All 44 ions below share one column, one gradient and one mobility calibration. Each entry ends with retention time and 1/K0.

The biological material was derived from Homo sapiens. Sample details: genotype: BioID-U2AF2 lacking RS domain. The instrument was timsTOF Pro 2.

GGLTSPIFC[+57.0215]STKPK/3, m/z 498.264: 51.9 min, 1/K0 0.829
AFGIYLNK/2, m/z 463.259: 59.7 min, 1/K0 0.838
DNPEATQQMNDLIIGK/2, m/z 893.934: 68.3 min, 1/K0 1.134
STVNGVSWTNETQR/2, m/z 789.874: 51.9 min, 1/K0 1.047
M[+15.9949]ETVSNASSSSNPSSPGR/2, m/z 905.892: 27.4 min, 1/K0 1.075
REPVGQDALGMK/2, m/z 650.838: 37.3 min, 1/K0 0.954
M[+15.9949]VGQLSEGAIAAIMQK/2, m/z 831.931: 77.4 min, 1/K0 1.090
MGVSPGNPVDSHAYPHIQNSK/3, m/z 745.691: 49.2 min, 1/K0 0.945
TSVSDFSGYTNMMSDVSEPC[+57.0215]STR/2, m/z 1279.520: 77.6 min, 1/K0 1.314
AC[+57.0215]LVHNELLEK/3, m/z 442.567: 46.8 min, 1/K0 0.786
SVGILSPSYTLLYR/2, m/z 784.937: 84.1 min, 1/K0 1.072
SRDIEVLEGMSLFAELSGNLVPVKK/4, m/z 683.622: 101.2 min, 1/K0 0.949
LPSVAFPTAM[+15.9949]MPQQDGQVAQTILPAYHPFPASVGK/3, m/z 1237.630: 92.5 min, 1/K0 1.160
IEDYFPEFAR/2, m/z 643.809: 73.5 min, 1/K0 0.938
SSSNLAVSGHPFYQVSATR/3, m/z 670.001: 56.2 min, 1/K0 0.898
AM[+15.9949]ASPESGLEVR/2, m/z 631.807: 40.9 min, 1/K0 0.945
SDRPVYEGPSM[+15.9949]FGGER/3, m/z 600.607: 45.9 min, 1/K0 0.834
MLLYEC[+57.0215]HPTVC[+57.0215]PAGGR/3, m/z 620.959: 56.1 min, 1/K0 0.911
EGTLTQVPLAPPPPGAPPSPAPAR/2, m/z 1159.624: 72.1 min, 1/K0 1.261
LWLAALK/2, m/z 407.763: 69.8 min, 1/K0 0.790
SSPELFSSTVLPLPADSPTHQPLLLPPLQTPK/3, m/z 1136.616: 100.0 min, 1/K0 1.120
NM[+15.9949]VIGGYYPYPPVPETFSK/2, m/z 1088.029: 80.8 min, 1/K0 1.219
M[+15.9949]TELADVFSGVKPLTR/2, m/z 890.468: 74.8 min, 1/K0 1.169
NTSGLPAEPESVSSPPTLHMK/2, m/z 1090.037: 60.5 min, 1/K0 1.214
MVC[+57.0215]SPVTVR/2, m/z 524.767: 44.1 min, 1/K0 0.882
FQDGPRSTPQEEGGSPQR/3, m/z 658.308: 53.5 min, 1/K0 0.900
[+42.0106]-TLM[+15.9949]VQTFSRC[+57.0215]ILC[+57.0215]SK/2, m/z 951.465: 62.5 min, 1/K0 1.151
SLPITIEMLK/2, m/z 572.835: 81.1 min, 1/K0 0.921
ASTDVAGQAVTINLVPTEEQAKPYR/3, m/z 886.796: 69.8 min, 1/K0 1.124
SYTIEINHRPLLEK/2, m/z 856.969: 54.7 min, 1/K0 1.132
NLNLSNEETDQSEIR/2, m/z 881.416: 52.9 min, 1/K0 1.100
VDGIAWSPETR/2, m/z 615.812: 58.5 min, 1/K0 0.951
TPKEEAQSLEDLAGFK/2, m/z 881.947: 66.6 min, 1/K0 1.118
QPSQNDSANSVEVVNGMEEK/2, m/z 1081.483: 50.9 min, 1/K0 1.200
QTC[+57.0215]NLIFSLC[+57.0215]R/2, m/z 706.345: 72.6 min, 1/K0 1.011
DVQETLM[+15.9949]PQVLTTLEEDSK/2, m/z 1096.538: 84.5 min, 1/K0 1.262
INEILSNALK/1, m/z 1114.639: 60.9 min, 1/K0 1.422
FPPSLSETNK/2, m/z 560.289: 48.2 min, 1/K0 0.862
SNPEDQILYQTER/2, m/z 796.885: 57.3 min, 1/K0 1.044
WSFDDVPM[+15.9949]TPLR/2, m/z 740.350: 77.1 min, 1/K0 1.011
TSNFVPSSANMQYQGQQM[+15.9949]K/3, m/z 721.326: 53.1 min, 1/K0 0.938
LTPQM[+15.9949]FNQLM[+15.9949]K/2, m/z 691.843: 53.7 min, 1/K0 1.002
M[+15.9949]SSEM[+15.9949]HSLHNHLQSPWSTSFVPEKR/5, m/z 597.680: 51.0 min, 1/K0 0.923
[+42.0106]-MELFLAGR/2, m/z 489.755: 97.3 min, 1/K0 0.863